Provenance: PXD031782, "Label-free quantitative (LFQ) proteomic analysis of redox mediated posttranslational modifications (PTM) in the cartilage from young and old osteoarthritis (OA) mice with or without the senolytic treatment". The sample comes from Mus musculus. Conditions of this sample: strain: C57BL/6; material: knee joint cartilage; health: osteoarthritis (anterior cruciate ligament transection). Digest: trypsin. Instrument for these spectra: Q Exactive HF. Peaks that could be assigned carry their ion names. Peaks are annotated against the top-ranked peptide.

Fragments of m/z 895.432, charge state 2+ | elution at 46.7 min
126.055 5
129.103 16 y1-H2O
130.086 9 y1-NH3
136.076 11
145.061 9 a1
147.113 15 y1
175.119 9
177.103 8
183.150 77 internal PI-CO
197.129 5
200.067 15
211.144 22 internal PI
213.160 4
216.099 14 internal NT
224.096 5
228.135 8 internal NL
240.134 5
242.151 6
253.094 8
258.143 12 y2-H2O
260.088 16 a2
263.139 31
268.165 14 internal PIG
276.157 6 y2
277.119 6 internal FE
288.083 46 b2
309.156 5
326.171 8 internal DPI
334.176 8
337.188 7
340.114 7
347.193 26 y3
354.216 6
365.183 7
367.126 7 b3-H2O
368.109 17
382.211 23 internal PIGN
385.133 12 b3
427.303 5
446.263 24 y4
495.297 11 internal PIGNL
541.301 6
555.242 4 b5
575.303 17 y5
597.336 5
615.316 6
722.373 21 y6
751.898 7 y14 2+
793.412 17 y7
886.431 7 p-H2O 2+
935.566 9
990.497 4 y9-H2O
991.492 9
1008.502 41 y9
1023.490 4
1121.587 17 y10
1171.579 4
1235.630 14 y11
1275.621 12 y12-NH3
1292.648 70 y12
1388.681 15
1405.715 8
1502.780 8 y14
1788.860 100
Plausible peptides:
1) [Carbamidomethyl]-DDPIGNLNTAFEVAEK (tentative, 55%)
2) DD[Carbamidomethyl]PIGNLNTAFEVAEK (speculative, 10%)
3) D[Carbamidomethyl]DPIGNLNTAFEVAEK (speculative, 10%)
The fragments leave the site open.
Observed mass: 1788.849 Da